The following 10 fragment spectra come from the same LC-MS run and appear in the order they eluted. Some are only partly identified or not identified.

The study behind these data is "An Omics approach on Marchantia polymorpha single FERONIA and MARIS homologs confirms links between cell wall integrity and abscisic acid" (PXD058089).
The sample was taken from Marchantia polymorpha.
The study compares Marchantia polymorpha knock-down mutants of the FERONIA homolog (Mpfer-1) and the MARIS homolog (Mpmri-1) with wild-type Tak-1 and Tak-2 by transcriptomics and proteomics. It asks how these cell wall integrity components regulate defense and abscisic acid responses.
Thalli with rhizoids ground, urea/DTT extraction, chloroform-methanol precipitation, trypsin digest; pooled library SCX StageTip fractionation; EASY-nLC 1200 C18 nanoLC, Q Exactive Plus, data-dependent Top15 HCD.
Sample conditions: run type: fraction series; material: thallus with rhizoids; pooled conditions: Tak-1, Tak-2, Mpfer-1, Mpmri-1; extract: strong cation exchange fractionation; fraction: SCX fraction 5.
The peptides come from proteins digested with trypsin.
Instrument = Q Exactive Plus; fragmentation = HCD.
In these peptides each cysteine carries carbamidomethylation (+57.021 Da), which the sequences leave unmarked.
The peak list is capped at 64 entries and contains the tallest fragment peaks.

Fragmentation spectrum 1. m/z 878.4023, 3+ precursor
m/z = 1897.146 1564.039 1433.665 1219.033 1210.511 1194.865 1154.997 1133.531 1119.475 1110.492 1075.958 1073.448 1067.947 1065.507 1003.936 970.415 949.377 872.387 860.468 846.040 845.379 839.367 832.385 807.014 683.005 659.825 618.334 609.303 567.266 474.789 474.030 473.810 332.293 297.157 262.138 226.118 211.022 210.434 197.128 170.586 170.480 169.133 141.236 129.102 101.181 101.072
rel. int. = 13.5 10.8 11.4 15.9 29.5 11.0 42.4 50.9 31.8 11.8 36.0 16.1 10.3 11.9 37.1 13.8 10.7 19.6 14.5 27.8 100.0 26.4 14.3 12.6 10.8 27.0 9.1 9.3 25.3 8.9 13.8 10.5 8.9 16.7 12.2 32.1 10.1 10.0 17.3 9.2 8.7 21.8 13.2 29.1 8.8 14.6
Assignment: VPQASGSPMDTEN(+0.98)GKPESSDKVEDK [strong]
Theoretical neutral mass: 2632.1810 Da | Matched intensity: 56% | Order not fixed by the main ion series: V1-P2, G6-S7, P8-D10, T11-E12, G14-K15, P16-D20, K21-E23, D24-K25
Peak annotations: imm Q (101.072) | y1-H2O+ (129.102) | a2+ (169.133) | b2+ (197.128) | internal PQ (226.118) | y2+ (262.138) | y10++ (567.266) | b7-H2O+ (609.303) | y5+ (618.334) | y12++ (659.825) | y15++ (832.385) | precursor-H2O+++ (872.387) | b10+ (970.415) | y18++ (1003.936) | y20++ (1075.958) | y21-H2O++ (1110.492) | y21++ (1119.475) | y10+ (1133.531) | y22++ (1154.997) | y23-NH3++ (1210.511) | y23++ (1219.033) | y13+ (1433.665)

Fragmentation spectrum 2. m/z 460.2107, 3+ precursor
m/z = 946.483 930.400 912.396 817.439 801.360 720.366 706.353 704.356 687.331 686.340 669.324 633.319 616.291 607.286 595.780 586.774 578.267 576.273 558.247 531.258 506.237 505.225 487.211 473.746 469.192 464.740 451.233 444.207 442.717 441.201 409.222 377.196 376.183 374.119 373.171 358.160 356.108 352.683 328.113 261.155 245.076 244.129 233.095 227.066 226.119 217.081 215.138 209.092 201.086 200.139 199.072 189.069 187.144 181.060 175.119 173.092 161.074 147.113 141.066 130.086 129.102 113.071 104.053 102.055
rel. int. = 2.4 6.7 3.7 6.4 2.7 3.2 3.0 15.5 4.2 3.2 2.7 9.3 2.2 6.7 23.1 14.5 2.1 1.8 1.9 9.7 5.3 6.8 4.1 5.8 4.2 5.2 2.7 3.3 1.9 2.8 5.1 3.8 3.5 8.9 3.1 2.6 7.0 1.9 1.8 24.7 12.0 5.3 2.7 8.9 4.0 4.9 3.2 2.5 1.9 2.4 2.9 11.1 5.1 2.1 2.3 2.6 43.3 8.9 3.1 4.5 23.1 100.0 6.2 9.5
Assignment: GMEDELAKEN(+0.98)NK [very strong]
Theoretical neutral mass: 1377.6082 Da | Matched intensity: 63% | Order not fixed by the main ion series: none
Peak annotations: imm E (102.055) | imm M (104.053) | y1-H2O+ (129.102) | y1-NH3+ (130.086) | y1+ (147.113) | a2+ (161.074) | b2+ (189.069) | internal AK (200.139) | internal ED-CO (217.081) | internal ED-H2O (227.066) | y2-NH3+ (244.129) | internal ED (245.076) | y2+ (261.155) | y6++ (352.683) | internal EDE-H2O (356.108) | internal DEL (358.160) | internal KEN(+0.98) (373.171) | internal EDE (374.119) | y3+ (376.183) | y7++ (409.222) | y11+++ (441.201) | internal AKEN(+0.98) (444.207) | y8-H2O++ (464.740) | y8++ (473.746) | y4-H2O+ (487.211) | y4+ (505.225) | y9++ (531.258) | y10-H2O++ (586.774) | y10++ (595.780) | y5-NH3+ (616.291) | y5+ (633.319) | y6-H2O+ (686.340) | y6-NH3+ (687.331) | y6+ (704.356) | y7+ (817.439) | y8+ (946.483)

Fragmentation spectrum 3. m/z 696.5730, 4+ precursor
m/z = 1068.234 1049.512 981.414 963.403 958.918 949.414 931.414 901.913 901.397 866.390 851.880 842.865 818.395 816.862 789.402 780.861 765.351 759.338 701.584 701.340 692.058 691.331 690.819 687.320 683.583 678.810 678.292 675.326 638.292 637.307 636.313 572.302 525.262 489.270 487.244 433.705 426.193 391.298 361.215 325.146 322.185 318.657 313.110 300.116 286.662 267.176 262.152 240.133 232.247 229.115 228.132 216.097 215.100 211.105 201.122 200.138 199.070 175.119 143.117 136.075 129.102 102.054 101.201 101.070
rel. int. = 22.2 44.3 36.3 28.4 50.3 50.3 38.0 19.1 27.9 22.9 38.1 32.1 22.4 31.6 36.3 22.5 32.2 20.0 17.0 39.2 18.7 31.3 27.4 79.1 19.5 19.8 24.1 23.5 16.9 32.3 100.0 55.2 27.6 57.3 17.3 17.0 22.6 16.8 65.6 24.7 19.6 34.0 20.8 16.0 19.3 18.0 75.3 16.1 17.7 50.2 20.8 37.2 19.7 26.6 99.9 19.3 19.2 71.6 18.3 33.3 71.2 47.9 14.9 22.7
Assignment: VETNKEAGEEETKDAAVDTEM(+15.99)QVSR picked at isotope +1 [very strong]
Theoretical neutral mass: 2781.2611 Da | Matched intensity: 54% | Order not fixed by the main ion series: V1-E2, T3-K5, A7-D14
Peak annotations: imm Q (101.070) | imm E (102.054) | y1+ (175.119) | internal QV-CO (200.138) | a2+ (201.122) | b2-H2O+ (211.105) | internal VD (215.100) | internal TN (216.097) | internal QV (228.132) | b2+ (229.115) | y2+ (262.152) | y5++ (318.657) | y3+ (361.215) | b4-H2O+ (426.193) | y7++ (433.705) | y4+ (489.270) | b5+ (572.302) | y5+ (636.313) | precursor-NH3++++ (692.058) | b6+ (701.340) | y6+ (765.351) | b14++ (780.861) | b16-H2O++ (842.865) | b16++ (851.880) | y7+ (866.390) | b18++ (958.918) | y8-H2O+ (963.403) | y8+ (981.414)

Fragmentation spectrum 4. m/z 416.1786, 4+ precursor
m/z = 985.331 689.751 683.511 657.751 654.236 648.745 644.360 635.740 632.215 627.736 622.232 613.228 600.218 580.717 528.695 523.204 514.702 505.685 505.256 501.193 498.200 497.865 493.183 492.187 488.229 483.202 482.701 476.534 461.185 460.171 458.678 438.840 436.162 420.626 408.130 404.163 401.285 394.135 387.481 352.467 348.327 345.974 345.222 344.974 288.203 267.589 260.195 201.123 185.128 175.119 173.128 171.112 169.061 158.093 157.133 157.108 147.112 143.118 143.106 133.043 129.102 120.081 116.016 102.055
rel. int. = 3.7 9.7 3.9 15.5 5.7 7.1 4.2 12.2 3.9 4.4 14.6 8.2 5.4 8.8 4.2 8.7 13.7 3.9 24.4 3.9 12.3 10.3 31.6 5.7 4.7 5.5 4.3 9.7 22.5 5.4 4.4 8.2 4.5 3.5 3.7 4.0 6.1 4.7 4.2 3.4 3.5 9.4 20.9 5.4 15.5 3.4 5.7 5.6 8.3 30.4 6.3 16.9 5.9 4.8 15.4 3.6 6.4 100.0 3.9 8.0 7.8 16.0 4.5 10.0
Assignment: GILAM(+15.99)DESNATCGLR with a calcium ion in place of two protons (+37.947 Da); the site is not settled [strong]
Peak annotations: imm C(cam) (133.043) | a2+ (143.118) | y1-H2O+ (157.108) | internal LA-CO (157.133) | y1-NH3+ (158.093) | b2+ (171.112) | y1+ (175.119) | internal LA (185.128) | y2+ (288.203) | y3+ (345.222) | y4-NH3+ (488.229) | y4+ (505.256) | y9++ (523.204) | y10++ (580.717) | y11-CH4SO++ (622.232) | y11++ (654.236) | y12-CH4SO++ (657.751) | y12++ (689.751)

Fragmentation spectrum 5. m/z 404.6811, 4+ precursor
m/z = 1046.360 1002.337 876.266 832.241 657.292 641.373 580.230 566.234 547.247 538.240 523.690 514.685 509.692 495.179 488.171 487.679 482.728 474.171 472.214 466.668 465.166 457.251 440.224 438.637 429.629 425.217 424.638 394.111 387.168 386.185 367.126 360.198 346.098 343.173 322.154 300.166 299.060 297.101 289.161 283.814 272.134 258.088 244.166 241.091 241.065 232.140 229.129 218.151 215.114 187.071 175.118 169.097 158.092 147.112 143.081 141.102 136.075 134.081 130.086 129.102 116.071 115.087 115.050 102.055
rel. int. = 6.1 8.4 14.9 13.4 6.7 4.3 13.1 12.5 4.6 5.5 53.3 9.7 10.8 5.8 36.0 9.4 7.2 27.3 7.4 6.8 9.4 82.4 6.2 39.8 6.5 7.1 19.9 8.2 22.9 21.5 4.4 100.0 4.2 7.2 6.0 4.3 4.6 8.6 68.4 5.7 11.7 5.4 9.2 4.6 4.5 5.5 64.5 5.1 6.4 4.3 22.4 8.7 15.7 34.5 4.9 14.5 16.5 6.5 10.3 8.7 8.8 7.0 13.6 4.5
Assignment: GGSTGYEDAVALPAGGR + a calcium ion in place of two protons (+37.947 Da) (site open) [strong]
Peak annotations: imm E (102.055) | b2+ (115.050) | imm Y (136.075) | internal PA-CO (141.102) | y1-NH3+ (158.092) | internal PA (169.097) | y1+ (175.118) | y2-NH3+ (215.114) | y5++ (229.129) | y2+ (232.140) | y3-NH3+ (272.134) | y3+ (289.161) | y4-NH3+ (343.173) | y4+ (360.198) | y5-NH3+ (440.224) | y5+ (457.251) | y10++ (482.728) | y11-H2O++ (538.240) | y11++ (547.247) | y7+ (641.373) | y13++ (657.292) | b9+ (876.266)

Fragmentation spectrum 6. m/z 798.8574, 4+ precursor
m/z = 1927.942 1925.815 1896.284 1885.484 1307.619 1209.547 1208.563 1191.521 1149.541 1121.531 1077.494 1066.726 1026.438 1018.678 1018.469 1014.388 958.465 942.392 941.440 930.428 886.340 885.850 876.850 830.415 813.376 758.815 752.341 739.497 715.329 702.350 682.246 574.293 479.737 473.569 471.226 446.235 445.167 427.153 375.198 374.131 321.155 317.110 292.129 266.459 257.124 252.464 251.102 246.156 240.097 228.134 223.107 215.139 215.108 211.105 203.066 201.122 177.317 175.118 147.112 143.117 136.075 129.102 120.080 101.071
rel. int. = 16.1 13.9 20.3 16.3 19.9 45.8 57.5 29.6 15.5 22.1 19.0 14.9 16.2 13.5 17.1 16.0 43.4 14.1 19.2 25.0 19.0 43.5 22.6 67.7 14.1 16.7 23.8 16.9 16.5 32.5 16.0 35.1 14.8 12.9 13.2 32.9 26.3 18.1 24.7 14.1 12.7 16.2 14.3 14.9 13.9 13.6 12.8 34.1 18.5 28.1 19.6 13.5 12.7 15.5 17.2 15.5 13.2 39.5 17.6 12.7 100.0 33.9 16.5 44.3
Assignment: DSGGGAGGSSDTSPHGMPSQLVSYQQQQAEAR picked at isotope +2 [very strong]
Theoretical neutral mass: 3189.4017 Da | Matched intensity: 59% | Order not fixed by the main ion series: D1-S2, G7-Q20
Peak annotations: imm Q (101.071) | imm Y (136.075) | y1+ (175.118) | b2+ (203.066) | y4-NH3++ (215.108) | internal SY-CO (223.107) | y2+ (246.156) | internal SY (251.102) | internal QQ (257.124) | internal YQ (292.129) | b4+ (317.110) | b5+ (374.131) | y3+ (375.198) | b6-H2O+ (427.153) | b6+ (445.167) | y4+ (446.235) | y8-NH3++ (471.226) | y8++ (479.737) | y5+ (574.293) | y6+ (702.350) | y7-NH3+ (813.376) | y7+ (830.415) | b20-H2O++ (876.850) | b20++ (885.850) | y8-NH3+ (941.440) | b21++ (942.392) | y8+ (958.465) | b23-H2O++ (1026.438) | y9+ (1121.531) | y10+ (1208.563) | y11+ (1307.619)

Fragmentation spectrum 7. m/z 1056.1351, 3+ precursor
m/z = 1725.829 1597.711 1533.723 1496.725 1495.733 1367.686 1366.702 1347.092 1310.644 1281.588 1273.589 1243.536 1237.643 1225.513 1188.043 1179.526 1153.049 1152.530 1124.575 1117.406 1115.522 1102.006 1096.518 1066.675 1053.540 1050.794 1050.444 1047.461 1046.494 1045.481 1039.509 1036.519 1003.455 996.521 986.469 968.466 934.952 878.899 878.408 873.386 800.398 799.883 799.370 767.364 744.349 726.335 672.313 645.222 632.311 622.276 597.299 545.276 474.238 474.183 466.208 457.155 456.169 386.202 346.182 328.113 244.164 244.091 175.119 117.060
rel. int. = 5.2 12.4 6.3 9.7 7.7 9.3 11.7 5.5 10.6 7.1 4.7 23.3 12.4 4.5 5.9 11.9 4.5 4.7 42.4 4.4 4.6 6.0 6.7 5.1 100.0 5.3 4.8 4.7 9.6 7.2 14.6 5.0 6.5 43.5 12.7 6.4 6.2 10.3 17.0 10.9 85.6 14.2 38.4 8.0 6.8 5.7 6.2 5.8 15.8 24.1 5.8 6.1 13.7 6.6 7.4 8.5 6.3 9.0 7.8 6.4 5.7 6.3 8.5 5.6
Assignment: QDTEMGEATNGYIGTPGTVPVSHAGNDSGM(+15.99)R picked at isotope +1 [strong]
Theoretical neutral mass: 3164.3775 Da | Matched intensity: 26% | Order not fixed by the main ion series: Q1-D2, T3-E4, M5-E7, N10-Y12, G14-T15, P16-V19, P20-D27, S28-M30
Peak annotations: y1+ (175.119) | b2+ (244.091) | b3-NH3+ (328.113) | b4-H2O+ (456.169) | b4-NH3+ (457.155) | y4+ (466.208) | b4+ (474.183) | y12++ (622.276) | b6-NH3+ (645.222) | y16++ (799.370) | y18++ (878.408) | y19++ (934.952) | y22++ (1102.006) | b11-NH3+ (1117.406) | y23++ (1152.530) | y24-NH3++ (1179.526) | y24++ (1188.043) | y12+ (1243.536) | y16+ (1597.711)

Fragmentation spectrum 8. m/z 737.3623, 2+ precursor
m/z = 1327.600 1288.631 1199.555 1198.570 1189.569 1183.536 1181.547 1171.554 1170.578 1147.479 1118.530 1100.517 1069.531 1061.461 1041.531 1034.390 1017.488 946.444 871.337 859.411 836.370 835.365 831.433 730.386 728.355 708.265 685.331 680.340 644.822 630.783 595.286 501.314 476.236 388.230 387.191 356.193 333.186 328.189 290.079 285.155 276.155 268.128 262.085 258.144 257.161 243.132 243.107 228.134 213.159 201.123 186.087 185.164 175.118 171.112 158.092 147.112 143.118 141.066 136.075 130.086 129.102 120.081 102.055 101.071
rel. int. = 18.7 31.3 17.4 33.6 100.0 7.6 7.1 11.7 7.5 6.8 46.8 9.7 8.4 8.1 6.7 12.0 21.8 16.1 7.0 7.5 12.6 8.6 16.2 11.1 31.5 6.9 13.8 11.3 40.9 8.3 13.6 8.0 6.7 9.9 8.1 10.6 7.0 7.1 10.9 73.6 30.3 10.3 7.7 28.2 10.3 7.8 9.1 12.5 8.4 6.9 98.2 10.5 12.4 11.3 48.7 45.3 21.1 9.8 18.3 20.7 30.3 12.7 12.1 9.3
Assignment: unknown

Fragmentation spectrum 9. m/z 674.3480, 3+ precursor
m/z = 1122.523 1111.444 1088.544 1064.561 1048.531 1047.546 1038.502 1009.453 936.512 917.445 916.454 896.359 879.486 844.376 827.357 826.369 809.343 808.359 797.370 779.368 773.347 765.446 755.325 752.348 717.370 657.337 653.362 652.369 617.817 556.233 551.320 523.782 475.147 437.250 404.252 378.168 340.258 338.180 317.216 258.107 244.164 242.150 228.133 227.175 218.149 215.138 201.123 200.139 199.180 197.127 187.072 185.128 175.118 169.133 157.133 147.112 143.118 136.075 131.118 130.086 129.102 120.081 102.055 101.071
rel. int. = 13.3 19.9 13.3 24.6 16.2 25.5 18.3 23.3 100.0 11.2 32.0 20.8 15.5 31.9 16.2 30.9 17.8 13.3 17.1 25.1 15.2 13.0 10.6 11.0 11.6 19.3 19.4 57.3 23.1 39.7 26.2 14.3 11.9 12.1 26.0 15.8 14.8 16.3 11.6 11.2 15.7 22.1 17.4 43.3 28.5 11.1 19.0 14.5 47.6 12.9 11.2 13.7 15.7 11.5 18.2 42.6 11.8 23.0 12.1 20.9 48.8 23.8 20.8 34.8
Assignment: EN(+0.98)NKNTAALQGNITFSVAK [very weak] or ENN(+0.98)KNTAALQGNITFSVAK [very weak] or ENNKN(+0.98)TAALQGNITFSVAK [very weak]
Same sequence; the site is what is uncertain.
Peak annotations (first sequence): imm Q (101.071) | a1+ (102.055) | imm F (120.081) | y1-H2O+ (129.102) | y1-NH3+ (130.086) | y1+ (147.112) | internal AL-CO (157.133) | internal AL (185.128) | internal IT-H2O (197.127) | y2-H2O+ (200.139) | y2-NH3+ (201.123) | internal IT (215.138) | y2+ (218.149) | internal NI (228.133) | internal LQ (242.150) | y3+ (317.216) | b7-H2O++ (378.168) | y4+ (404.252) | y10-H2O++ (523.782) | y5+ (551.320) | y6+ (652.369) | b7-H2O+ (755.325) | y7+ (765.446) | b7+ (773.347) | b8-H2O+ (826.369) | b8-NH3+ (827.357) | b8+ (844.376) | y8+ (879.486) | y9+ (936.512) | y10-NH3+ (1047.546) | y10+ (1064.561)

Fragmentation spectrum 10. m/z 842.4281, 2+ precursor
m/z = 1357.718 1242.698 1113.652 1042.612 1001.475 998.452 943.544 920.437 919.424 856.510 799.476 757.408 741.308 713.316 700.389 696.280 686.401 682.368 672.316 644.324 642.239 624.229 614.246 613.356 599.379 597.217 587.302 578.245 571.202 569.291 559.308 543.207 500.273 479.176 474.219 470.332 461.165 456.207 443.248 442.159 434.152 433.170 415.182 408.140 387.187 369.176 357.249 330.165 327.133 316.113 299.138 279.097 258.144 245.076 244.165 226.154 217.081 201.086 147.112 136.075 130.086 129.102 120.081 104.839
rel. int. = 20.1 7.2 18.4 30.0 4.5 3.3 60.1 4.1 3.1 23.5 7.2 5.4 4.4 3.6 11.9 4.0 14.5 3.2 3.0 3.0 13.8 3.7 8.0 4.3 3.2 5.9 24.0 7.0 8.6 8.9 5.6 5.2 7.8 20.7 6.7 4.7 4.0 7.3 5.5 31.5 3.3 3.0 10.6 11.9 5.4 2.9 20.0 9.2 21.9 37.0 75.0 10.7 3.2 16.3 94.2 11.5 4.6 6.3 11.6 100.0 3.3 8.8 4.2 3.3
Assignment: YYDQ(+0.98)AVSGISEIIPK [very strong]
Theoretical neutral mass: 1682.8403 Da | Matched intensity: 84% | Order not fixed by the main ion series: G8-I9
Peak annotations: y1-H2O+ (129.102) | y1-NH3+ (130.086) | imm Y (136.075) | y1+ (147.112) | internal Q(+0.98)A (201.086) | internal SE (217.081) | y2-H2O+ (226.154) | y2+ (244.165) | internal DQ(+0.98) (245.076) | internal AVS (258.144) | internal YD (279.097) | a2+ (299.138) | internal DQ(+0.98)A (316.113) | b2+ (327.133) | internal ISE (330.165) | y3+ (357.249) | internal Q(+0.98)AVS (387.187) | internal YDQ(+0.98) (408.140) | internal DQ(+0.98)AV (415.182) | b3+ (442.159) | internal ISEI (443.248) | y4+ (470.332) | internal YDQ(+0.98)A (479.176) | a4+ (543.207) | b4+ (571.202) | y5+ (599.379) | a5+ (614.246) | b5-H2O+ (624.229) | b5+ (642.239) | y6+ (686.401) | a6+ (713.316) | b6+ (741.308) | y8+ (856.510) | y9+ (943.544) | b9+ (998.452) | y10+ (1042.612) | y11+ (1113.652) | y12+ (1242.698) | y13+ (1357.718)